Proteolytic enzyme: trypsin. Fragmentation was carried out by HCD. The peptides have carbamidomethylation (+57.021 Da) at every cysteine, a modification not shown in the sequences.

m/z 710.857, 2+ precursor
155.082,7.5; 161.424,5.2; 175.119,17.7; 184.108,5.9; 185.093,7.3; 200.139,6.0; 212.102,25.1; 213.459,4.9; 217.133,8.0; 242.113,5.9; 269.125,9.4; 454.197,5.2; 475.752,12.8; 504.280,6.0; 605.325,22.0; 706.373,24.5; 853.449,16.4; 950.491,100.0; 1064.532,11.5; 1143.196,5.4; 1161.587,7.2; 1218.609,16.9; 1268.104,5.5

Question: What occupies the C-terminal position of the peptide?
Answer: R, arginine.

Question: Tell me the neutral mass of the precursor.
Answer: It comes to 1419.699 Da, via (m/z − 1.00728) × 2.

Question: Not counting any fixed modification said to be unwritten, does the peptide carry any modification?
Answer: None to report.

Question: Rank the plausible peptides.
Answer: TTGPNPFTTLTDR [almost certain]

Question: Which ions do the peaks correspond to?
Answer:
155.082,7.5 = internal GP; 161.424,5.2 = unassigned; 175.119,17.7 = y1; 184.108,5.9 = internal PN-CO; 185.093,7.3 = b2-H2O; 200.139,6.0 = unassigned; 212.102,25.1 = internal PN; 213.459,4.9 = unassigned; 217.133,8.0 = unassigned; 242.113,5.9 = b3-H2O; 269.125,9.4 = internal GPN; 454.197,5.2 = b5-NH3; 475.752,12.8 = y8 2+; 504.280,6.0 = y4; 605.325,22.0 = y5; 706.373,24.5 = y6; 853.449,16.4 = y7; 950.491,100.0 = y8; 1064.532,11.5 = y9; 1143.196,5.4 = unassigned; 1161.587,7.2 = y10; 1218.609,16.9 = y11; 1268.104,5.5 = unassigned

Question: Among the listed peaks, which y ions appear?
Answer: y1, y4, y5, y6, y7, y8, y9, y10 and y11.